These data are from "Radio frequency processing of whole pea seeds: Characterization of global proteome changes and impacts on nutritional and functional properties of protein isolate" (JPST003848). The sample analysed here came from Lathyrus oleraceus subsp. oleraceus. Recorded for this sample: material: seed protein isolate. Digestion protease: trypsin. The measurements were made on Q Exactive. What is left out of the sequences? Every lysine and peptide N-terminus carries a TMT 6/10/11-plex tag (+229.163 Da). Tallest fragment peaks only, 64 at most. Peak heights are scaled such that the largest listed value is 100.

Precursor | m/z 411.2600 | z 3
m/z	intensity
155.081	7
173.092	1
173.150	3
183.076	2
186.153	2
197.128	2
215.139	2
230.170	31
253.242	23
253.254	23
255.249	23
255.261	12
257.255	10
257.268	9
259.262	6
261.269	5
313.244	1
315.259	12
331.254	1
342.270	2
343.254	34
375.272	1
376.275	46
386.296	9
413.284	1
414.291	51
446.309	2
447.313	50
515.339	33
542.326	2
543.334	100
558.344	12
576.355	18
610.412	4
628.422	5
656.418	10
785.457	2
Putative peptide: LAEIEAK - 0.99
PTMs: only the fixed ones
Elemental formula: C50[13C]8H100N10[15N]2O16
Calculated monoisotopic mass: 1230.7589 Da
Mass error: -0.6 ppm
Intensity explained: 74%
Bonds covered: 6 of 6
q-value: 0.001
Observed mass: 1230.758 Da
Residues the ladder does not order: none
What each peak is:
230.170	tag ion
315.259	a1
343.254	b1
376.275	y1
386.296	a2
414.291	b2
447.313	y2
515.339	a3
543.334	b3
558.344	y3-18
576.355	y3
628.422	a4
656.418	b4
785.457	b5